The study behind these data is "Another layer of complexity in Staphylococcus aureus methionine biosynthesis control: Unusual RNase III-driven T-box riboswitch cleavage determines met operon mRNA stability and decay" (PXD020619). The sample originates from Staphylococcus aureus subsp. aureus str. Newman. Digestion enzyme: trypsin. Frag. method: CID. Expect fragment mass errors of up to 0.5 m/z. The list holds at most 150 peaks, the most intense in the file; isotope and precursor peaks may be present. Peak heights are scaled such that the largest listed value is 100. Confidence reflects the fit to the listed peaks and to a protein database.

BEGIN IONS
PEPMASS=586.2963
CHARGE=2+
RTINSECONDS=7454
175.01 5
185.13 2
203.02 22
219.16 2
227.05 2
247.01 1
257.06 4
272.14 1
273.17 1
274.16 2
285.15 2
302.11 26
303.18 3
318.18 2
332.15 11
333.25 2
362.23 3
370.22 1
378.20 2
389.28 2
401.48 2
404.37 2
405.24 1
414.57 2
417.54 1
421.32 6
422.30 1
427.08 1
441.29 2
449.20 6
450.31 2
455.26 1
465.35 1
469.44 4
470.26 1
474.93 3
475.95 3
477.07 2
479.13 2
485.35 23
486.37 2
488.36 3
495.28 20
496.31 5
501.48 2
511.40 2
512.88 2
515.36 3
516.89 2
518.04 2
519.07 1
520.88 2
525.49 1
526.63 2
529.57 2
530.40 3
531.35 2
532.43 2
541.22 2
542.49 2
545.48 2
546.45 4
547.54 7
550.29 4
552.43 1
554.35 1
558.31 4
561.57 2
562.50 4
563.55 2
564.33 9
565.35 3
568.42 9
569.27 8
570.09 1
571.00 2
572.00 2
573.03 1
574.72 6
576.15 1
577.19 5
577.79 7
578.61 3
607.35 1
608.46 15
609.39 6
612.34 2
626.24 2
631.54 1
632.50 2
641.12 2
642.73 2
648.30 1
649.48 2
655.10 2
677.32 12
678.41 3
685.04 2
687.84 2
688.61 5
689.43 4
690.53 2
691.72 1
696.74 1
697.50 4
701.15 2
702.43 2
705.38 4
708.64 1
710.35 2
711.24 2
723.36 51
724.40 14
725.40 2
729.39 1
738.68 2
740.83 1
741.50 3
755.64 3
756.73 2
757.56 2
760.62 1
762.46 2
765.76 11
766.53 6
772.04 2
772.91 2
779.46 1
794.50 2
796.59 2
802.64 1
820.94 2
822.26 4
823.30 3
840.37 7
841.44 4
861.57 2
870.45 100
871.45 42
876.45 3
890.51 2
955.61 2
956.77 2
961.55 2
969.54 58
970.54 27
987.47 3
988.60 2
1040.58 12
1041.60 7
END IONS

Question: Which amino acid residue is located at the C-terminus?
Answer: Arginine [R].

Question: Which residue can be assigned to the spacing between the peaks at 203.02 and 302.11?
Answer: The observed gap, 99.09, agrees with the residue mass of valine (V), 99.07.

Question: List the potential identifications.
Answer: MAVFDLYFR(+10) (very strong)

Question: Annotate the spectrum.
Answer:
mz,ion
175.01,a2
203.02,b2
274.16,a3
302.11,b3
332.15,y2
449.20,b4
450.31,b4 13C
485.35,y7^2
495.28,y3
496.31,y3 13C
564.33,b5
565.35,b5 13C
608.46,y4
609.39,y4 13C
677.32,b6
678.41,b6 13C
705.38,y5-18
723.36,y5
724.40,y5 13C
840.37,b7
841.44,b7 13C
870.45,y6
871.45,y6 13C
969.54,y7
970.54,y7 13C
987.47,b8
988.60,b8 13C
1040.58,y8
1041.60,y8 13C

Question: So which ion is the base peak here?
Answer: At m/z 870.45 the ion is y6, which denotes the last 6 residues (FDLYFR), charge 1+.

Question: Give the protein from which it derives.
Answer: Nicotinate phosphoribosyltransferase (nadC, A0A0H3K9A0), residues 33 to 41.